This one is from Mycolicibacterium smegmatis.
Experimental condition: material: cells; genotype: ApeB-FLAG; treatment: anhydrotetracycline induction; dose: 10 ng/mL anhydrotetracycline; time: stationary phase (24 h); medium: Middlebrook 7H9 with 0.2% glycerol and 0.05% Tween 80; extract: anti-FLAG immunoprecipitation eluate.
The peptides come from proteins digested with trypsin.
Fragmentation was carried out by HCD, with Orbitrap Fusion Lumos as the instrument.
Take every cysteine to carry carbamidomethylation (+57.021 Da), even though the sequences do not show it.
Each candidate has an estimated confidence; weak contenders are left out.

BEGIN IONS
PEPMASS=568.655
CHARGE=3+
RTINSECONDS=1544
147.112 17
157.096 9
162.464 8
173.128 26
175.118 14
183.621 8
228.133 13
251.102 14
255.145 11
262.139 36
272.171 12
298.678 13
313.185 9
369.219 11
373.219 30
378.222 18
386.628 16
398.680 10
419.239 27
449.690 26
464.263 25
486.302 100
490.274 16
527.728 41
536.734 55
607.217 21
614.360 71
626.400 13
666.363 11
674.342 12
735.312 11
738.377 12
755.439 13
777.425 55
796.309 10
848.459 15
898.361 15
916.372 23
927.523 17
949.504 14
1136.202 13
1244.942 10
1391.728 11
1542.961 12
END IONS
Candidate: IDRIKETAYQLTPR (99%)
Calculated monoisotopic mass: 1702.9366 Da
Explained intensity: 48%
Bonds covered: 9 of 13
Source protein: RemO protein (MSMEG_4962, A0R226)
Location: 191-204
Species: Mycolicibacterium smegmatis
Observed mass: 1702.943 Da
Marked peaks: y1 = 175.118, y2-NH3 = 255.145, y2 = 272.171, y5-H2O 2+ = 298.678, b6-H2O 2+ = 369.219, y3 = 373.219, b6 2+ = 378.222, b8 2+ = 464.263, y4 = 486.302, y5 = 614.360, b5 = 626.400, b11 2+ = 666.363, b6 = 755.439, y6 = 777.425, y7 = 848.459, b8 = 927.523, y8 = 949.504